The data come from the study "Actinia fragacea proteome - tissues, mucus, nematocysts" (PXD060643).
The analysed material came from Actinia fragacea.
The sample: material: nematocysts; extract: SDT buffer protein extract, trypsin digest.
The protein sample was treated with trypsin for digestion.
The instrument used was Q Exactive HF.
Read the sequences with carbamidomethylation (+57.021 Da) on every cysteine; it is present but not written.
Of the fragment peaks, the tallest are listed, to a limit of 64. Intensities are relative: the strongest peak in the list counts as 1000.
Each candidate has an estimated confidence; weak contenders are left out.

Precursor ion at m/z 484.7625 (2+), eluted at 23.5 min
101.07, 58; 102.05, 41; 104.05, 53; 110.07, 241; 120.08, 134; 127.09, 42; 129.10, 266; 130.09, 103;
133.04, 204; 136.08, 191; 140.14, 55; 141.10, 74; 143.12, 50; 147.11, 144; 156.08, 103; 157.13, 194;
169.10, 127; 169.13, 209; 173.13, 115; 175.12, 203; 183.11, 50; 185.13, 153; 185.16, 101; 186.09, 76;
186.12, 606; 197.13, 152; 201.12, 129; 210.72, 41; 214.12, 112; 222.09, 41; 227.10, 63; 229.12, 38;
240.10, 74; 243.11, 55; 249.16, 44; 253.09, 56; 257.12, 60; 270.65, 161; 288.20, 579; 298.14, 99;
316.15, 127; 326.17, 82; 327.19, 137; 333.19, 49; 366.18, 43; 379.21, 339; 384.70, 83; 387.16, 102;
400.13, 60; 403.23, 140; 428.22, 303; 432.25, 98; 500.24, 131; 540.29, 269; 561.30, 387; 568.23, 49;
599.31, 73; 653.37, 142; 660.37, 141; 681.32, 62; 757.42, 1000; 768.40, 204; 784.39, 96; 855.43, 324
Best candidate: IAGQVLGSSH 0.99
Theoretical neutral mass: 967.5087 Da
Precursor mass error: +1.8 ppm
Matched intensity: 19%
Backbone bonds with an ion: 7 of 9
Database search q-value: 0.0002
Neutral mass: 967.510 Da
Identified fragments:
mz,ion
156.08,y1
243.11,y2
387.16,y4
500.24,y5
599.31,y6
784.39,y8
855.43,y9
428.22,y9++
185.13,b2
157.13,a2
101.07,immonium Q
110.07,immonium H